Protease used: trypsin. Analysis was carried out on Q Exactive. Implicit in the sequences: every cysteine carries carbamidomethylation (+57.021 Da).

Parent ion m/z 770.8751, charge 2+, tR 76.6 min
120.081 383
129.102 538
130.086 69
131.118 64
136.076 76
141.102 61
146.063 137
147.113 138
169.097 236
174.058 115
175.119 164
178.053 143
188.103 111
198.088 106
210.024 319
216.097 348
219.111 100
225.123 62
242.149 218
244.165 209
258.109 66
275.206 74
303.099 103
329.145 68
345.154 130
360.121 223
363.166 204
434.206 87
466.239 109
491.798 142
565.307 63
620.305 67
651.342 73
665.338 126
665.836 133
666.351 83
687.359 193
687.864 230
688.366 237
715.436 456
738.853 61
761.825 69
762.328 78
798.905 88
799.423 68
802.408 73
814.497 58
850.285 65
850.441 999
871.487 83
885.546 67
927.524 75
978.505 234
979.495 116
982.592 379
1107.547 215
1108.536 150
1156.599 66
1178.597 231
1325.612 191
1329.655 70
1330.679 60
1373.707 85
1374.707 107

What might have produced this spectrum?
NTFAEQPSTVGYAR
Match probability: 0.99

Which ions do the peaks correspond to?
120.08 Imm-F; 136.08 Imm-Y; 175.12 y1+; 188.10 a2+; 198.09 b2-H2O+; 216.10 b2+; 329.15 AEQ internal; 345.15 b3-H2O+; 363.17 b3+; 434.21 b4+; 466.24 y4+; 565.31 y5+; 666.35 y6+; 850.44 y8+; 978.51 y9+; 1107.55 y10+; 1178.60 y11+